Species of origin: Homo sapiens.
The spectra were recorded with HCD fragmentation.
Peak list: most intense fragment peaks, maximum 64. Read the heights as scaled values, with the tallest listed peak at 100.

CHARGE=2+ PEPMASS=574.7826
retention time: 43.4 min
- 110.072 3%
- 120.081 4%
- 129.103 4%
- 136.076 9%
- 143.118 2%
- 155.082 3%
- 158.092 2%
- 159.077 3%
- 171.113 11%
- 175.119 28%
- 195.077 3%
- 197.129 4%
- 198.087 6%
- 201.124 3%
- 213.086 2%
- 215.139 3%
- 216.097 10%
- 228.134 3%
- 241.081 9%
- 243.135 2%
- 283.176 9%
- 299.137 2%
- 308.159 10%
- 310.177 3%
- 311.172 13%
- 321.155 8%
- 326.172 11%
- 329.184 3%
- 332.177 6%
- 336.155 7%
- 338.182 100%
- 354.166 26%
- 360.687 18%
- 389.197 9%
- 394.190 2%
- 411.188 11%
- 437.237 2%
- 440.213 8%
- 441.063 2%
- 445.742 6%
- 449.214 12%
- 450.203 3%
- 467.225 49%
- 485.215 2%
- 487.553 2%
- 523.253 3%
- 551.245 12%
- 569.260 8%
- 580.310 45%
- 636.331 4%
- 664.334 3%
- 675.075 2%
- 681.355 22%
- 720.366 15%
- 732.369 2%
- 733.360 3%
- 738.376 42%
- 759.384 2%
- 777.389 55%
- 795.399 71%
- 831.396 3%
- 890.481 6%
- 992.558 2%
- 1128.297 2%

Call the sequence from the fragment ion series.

The precursor, m/z 574.7826 with charge state 2+, has neutral mass 1147.551 Da.

The y-ion series, read from the C-terminus, with a start of 19.018 (water plus a proton):
y1 175.119: +156.101 = R
y2 338.182: +163.063 = Y
y3 467.225: +129.043 = E
y4 580.310: +113.085 = L/I
y5 681.355: +101.045 = T
y6 738.376: +57.021 = G
y7 795.399: +57.023 = G
The gap from the last y ion to the whole peptide (MH+) is 353.16, which corresponds to a gap that this step does not resolve

b ions in order from the N-terminus, measured from a proton (1.007):
b? 241.081: +240.074 = a gap that this step does not resolve
b? 354.166: +113.085 = L/I
b? 411.188: +57.022 = G
b? 569.260: +158.072 = a mass that would fit A + S, or G + T

From these steps alone: [240.074]LGGTLEYR. Each L may be isoleucine.

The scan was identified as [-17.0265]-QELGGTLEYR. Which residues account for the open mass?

- [-17.0265]-QE: calculated 240.075, observed 240.074
Calculated mass 1147.551 Da; observed 1147.551 Da.

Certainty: very high, 99%
Assigned peaks:
175.119	y1+
338.182	y2+
467.225	y3+
580.310	y4+
681.355	y5+
738.376	y6+
795.399	y7+
241.081	b2+
354.166	b3+
411.188	b4+
569.260	b6+
158.092	y1-NH3+
321.155	y2-NH3+
449.214	y3-H2O+
332.177	y5-H2O++
720.366	y6-H2O+
360.687	y6-H2O++
777.389	y7-H2O+
389.197	y7-H2O++
890.481	y8-H2O+
445.742	y8-H2O++
336.155	b3-H2O+
450.203	b5-H2O+
551.245	b6-H2O+
664.334	b7-H2O+
213.086	a2+
326.172	a3+
143.118	int. LG-CO
159.077	int. GT
171.113	int. LG
197.129	int. TL-H2O
198.087	int. GGT-H2O
215.139	int. TL
216.097	int. GGT
228.134	int. LGG
243.135	int. EL
329.184	int. LGGT
136.076	imm(Y)